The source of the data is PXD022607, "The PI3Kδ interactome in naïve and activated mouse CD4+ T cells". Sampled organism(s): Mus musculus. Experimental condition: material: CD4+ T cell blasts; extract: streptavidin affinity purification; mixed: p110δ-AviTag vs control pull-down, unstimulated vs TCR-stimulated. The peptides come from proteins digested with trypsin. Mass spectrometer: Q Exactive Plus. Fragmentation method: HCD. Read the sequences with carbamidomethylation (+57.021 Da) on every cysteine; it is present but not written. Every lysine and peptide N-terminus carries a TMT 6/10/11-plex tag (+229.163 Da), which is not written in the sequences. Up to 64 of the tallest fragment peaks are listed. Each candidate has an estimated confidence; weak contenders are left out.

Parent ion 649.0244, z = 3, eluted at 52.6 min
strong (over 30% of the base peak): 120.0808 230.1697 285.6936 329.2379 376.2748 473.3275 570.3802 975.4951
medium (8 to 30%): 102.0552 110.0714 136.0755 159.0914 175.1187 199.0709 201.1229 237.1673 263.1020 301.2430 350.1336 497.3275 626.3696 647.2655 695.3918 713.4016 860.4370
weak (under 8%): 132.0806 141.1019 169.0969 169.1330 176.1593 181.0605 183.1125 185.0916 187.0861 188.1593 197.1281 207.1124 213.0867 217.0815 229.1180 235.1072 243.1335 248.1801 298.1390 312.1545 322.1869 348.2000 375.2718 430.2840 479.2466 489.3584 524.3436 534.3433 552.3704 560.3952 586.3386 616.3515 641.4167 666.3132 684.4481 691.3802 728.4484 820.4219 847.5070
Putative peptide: VPAESFDLESAPPK - very strong, 99%
Modified residues: only the fixed ones; Molecular formula: C83[13C]8H143N17[15N]2O27; Calculated mass: 1944.0610 Da; Error: -4.9 ppm; Matched intensity: 78%; Bond coverage: 10 of 13; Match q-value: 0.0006; Organism: Mus musculus; Order taken from the database: P2-A3, F6-D7, L8-E9
Peak assignments:
- y1, 376.2748
- y2, 473.3275
- y2++, 237.1673
- y3, 570.3802
- y3++, 285.6936
- y4, 641.4167
- y5, 728.4484
- b1, 329.2379
- b3, 497.3275
- b4, 626.3696
- b5, 713.4016
- b7, 975.4951
- y3-H2O, 552.3704
- b5-H2O, 695.3918
- a1, 301.2430
- PA-CO internal, 141.1019
- PA internal, 169.0969
- ES-H2O internal, 199.0709
- DL-CO internal, 201.1229
- SF-CO internal, 207.1124
- ES internal, 217.0815
- DL internal, 229.1180
- SF internal, 235.1072
- LE internal, 243.1335
- FD internal, 263.1020
- PAE internal, 298.1390
- SFD internal, 350.1336
- PAESFD internal, 647.2655
- imm E, 102.0552
- imm F, 120.0808
- cleaved tag, 230.1697